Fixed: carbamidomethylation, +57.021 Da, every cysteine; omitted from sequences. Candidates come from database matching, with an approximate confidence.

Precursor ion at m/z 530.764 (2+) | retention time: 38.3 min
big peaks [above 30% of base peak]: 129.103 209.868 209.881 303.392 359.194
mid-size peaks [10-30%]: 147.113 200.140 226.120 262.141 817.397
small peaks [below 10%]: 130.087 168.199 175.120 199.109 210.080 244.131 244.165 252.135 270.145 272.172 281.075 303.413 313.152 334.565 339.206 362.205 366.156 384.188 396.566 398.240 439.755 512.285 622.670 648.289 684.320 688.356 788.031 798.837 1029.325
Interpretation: DKEETVPDK
Estimated confidence: 0.99
Alternatives: none close
Modified residues: none
Molecular formula: C44H73N11O19
Theoretical neutral mass: 1059.5084 Da
Bonds covered: 5 of 8
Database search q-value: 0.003
Source protein: Mitochondrial proton/calcium exchanger protein (Letm1, P91927)
Order not shown by the fragments: D1-K2, E4-V6
Assignments: 129.10 = y1-H2O, 130.09 = y1-NH3, 147.11 = y1, 226.12 = b2-H2O, 244.13 = b2, 262.14 = y2, 359.19 = y3, 684.32 = b6-H2O, 688.36 = y6, 817.40 = y7

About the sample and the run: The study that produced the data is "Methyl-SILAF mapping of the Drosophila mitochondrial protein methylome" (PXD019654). In terms of species, the sample is from Drosophila melanogaster. Cleavage enzyme: trypsin. Fragmentation type: HCD.